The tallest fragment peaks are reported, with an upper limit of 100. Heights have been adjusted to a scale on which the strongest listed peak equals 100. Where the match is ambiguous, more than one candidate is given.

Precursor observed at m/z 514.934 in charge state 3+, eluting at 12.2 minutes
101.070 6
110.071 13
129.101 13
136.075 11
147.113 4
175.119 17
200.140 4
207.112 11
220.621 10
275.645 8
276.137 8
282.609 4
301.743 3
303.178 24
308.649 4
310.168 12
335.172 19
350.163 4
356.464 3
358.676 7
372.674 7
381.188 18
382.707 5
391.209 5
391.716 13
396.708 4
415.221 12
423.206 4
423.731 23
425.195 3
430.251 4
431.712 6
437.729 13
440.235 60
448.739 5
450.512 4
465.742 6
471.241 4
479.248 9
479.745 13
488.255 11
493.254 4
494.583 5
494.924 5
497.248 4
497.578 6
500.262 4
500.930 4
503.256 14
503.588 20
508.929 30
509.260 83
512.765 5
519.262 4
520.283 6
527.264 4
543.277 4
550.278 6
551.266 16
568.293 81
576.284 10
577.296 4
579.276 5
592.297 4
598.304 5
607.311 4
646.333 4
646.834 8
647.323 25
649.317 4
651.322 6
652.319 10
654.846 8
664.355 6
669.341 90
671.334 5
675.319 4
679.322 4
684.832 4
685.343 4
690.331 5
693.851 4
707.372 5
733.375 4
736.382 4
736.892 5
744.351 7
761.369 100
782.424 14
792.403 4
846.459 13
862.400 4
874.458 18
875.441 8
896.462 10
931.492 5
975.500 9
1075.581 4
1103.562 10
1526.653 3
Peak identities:
- 175.119: y1
- 303.178: y2
- 440.235: y3
- 220.621: y3^2
- 568.293: y4
- 669.341: y5
- 335.172: y5^2
- 782.424: y6
- 391.716: y6^2
- 896.462: y7
- 448.739: y7^2
- 512.765: y9^2
- 654.846: y11^2
- 736.382: y12^2
- 391.209: b3
- 519.262: b4
- 576.284: b5
- 647.323: b6
- 761.369: b7
- 381.188: b7^2
- 874.458: b8
- 437.729: b8^2
- 975.500: b9
- 488.255: b9^2
- 1103.562: b10
- 684.832: b12^2
- 423.206: y3-17
- 551.266: y4-17
- 276.137: y4-17^2
- 651.322: y5-18
- 652.319: y5-17
- 382.707: y6-18^2
- 646.333: y11-17^2
- 744.351: b7-17
- 372.674: b7-17^2
- 479.248: b9-18^2
- 479.745: b9-17^2
- 543.277: b10-18^2
- 207.112: a2
- 733.375: a7
- 846.459: a8
- 508.929: parent-18^3
- 509.260: parent-17^3
- 101.070: imm(Q)
- 110.071: imm(H)
- 136.075: imm(Y)
Leading candidate: AYRQGANLTQHQR - almost certain
Monoisotopic mass: 1541.7811 Da

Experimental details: Conditions of this sample: run type: standard. Tandem mass spectra were obtained by HCD. The peptides are synthetic standards.